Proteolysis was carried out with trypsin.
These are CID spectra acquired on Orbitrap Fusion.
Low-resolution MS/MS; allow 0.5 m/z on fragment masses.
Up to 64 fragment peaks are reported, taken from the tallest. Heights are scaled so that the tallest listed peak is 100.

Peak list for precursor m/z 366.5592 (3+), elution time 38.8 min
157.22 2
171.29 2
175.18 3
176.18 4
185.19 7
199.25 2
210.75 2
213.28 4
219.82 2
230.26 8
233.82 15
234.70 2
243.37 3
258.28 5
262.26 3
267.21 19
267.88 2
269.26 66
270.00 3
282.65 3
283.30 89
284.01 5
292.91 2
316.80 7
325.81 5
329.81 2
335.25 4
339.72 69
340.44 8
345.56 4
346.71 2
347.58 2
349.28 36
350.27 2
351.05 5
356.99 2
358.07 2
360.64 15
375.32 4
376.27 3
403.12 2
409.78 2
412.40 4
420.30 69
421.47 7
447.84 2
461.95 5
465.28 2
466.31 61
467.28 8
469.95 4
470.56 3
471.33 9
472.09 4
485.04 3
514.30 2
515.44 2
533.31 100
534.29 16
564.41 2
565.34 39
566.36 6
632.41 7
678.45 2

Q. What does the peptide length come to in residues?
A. 8 residues in total.

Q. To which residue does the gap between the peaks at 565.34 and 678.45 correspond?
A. Gap: 113.11 | Match: leucine or isoleucine (L/I) | Residue mass: 113.08

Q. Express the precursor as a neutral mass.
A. 1096.656 Da, obtained as 3 × (m/z − 1.00728).

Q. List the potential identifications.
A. (+229.16)-HVVLASSR [0.99]

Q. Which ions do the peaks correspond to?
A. 533.31 -> y5 | 283.30 -> b3++ | 420.30 -> y4 | 339.72 -> b4++ | 466.31 -> b2 | 565.34 -> b3 | 349.28 -> y3 | 267.21 -> y5++ | 534.29 -> y5 13C | 360.64 -> parent-H2O+++ | 233.82 -> b2++ | 467.28 -> b2 13C | 316.80 -> y6++ | 421.47 -> y4 13C | 632.41 -> y6 | 566.36 -> b3 13C | 375.32 -> b5++ | 262.26 -> y2 | 175.18 -> y1 | 210.75 -> y4++ | 678.45 -> b4 | 350.27 -> y3 13C

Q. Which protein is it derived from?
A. Lysophosphatidylcholine acyltransferase 2 (PAPYR_711, A0ABQ8UU98), residues 86 to 93.

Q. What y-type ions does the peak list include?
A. y1, y2, y3, y4, y5 and y6.

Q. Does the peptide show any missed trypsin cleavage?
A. There are none.

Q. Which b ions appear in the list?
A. b2, b3, b4 and b5.